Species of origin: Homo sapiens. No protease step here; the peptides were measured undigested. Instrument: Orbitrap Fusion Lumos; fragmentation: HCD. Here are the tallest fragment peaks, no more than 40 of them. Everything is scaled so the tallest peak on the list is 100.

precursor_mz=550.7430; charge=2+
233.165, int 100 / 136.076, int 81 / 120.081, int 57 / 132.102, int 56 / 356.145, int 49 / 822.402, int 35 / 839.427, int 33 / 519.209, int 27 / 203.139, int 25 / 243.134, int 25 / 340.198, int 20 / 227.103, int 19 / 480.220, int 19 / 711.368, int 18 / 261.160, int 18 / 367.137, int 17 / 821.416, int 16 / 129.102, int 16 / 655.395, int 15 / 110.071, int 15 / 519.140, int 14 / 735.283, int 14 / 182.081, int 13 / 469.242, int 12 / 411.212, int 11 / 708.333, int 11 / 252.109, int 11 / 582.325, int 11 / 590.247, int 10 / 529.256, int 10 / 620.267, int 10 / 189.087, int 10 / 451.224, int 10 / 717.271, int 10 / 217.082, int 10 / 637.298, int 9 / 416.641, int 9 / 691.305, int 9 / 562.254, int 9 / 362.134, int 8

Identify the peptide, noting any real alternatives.
DTYPEEYAL (99%)

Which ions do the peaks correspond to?
136.076 -> immonium Y, 132.102 -> y1, 356.145 -> internal-PEE, 519.209 -> internal-YPEE, 203.139 -> y2, 735.283 -> b6, 590.247 -> internal-PEEYA, 189.087 -> a2, 717.271 -> b6-H2O, 217.082 -> b2, 362.134 -> b3-H2O
Likely interfering peptide: FIQEIEHAL [z=2] - 261.160 -> b2, 340.198 -> y3, 469.242 -> y4, 582.325 -> y5, 711.368 -> y6, 839.427 -> y7